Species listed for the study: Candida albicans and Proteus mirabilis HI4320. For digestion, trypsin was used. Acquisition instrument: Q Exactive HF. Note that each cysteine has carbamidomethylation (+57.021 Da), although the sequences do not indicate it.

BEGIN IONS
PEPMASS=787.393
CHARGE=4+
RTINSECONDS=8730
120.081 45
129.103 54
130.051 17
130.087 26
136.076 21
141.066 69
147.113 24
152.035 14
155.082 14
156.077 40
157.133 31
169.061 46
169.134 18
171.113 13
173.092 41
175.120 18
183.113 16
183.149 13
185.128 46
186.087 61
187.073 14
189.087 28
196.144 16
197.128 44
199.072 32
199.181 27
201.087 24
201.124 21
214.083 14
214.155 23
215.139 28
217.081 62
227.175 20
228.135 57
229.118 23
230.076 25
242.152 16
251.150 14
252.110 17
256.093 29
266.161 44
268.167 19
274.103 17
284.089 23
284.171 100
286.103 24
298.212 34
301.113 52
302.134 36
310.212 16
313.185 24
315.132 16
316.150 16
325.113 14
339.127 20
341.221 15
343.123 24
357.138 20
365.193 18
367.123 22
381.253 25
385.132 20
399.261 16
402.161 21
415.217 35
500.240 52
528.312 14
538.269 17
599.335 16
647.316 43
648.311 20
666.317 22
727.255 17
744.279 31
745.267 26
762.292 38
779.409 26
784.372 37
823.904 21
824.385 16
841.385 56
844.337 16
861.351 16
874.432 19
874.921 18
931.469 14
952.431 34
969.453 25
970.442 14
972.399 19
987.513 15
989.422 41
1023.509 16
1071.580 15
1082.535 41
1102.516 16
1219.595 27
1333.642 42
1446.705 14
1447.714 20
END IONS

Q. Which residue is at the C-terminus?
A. Lysine (K).

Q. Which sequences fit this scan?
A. ANDTGSSEVQIALLTAEINHLQGHFSEHK, probability 0.99

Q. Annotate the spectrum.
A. 120.081 (immonium F), 129.103 (y1-H2O), 130.087 (y1-NH3), 147.113 (y1), 169.061 (b2-NH3), 186.087 (b2), 256.093 (int. DTG-H2O), 266.161 (y2-H2O), 274.103 (int. DTG), 284.089 (b3-NH3), 284.171 (y2), 298.212 (int. IAL), 301.113 (b3), 302.134 (int. TAE), 313.185 (int. QIA), 316.150 (int. SEV), 365.193 (int. INH), 385.132 (b4-NH3), 399.261 (int. ALLT), 402.161 (b4), 415.217 (int. LTAE), 500.240 (y4), 647.316 (y5), 744.279 (b8-H2O), 745.267 (b8-NH3), 762.292 (b8), 784.372 (y6), 823.904 (y14 2+), 841.385 (y7), 844.337 (b9-NH3), 861.351 (b9), 874.432 (y15 2+), 952.431 (y8-NH3), 969.453 (y8), 972.399 (b10-NH3), 987.513 (y17 2+), 989.422 (b10), 1082.535 (y9), 1102.516 (b11), 1219.595 (y10), 1333.642 (y11), 1446.705 (y12), 1447.714 (y12 isotope)